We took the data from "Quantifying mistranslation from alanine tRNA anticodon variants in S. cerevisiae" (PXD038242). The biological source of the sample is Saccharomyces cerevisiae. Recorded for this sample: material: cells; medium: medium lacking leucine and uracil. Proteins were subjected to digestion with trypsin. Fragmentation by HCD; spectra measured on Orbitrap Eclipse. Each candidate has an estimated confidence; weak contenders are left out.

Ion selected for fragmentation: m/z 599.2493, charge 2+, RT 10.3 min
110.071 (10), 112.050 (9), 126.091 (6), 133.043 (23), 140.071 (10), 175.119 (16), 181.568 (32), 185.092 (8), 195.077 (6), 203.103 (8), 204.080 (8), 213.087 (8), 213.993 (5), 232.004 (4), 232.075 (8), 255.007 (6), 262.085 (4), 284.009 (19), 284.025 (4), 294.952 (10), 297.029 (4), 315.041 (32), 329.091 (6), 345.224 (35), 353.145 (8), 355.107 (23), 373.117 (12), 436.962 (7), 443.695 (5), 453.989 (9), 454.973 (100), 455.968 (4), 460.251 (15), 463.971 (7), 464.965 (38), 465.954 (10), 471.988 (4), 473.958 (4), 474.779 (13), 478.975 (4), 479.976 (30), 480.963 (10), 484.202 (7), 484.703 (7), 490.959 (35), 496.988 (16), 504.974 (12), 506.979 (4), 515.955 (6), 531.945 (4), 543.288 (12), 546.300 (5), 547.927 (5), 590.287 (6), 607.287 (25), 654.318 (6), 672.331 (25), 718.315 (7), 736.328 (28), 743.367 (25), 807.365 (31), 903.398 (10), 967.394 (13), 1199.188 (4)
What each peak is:
175.12	y1 +R
345.22	y2 +K(ac)
460.25	y3 +D
607.29	y4 +M(ox)
736.33	y5 +E
807.37	y6 +A
967.39	y7 +C(cam)
484.20	y7++
543.29	y4-CH4SO
672.33	y5-CH4SO
718.32	y5-H2O
743.37	y6-CH4SO
903.40	y7-CH4SO
213.09	b2-H2O
373.12	b3-H2O
203.10	a2
126.09	imm(K(ac)-NH3)
133.04	imm(C(cam))
484.70	y7++ 13C
Interpretation: ETC(cam)AEM(ox)DK(ac)R
Match confidence: 99%
Mods: carbamidomethylation on C3, oxidation on M6 and acetylation on K8
Molecular formula: C45H76N14O20S2
Monoisotopic mass: 1196.4802 Da
Precursor mass error: +3.2 ppm
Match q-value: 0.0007
Protein match: Probable phosphoglycerate mutase PMU1 (PMU1, P36069)
Residues: 222-230
Order not fixed by the main ion series: E1-T2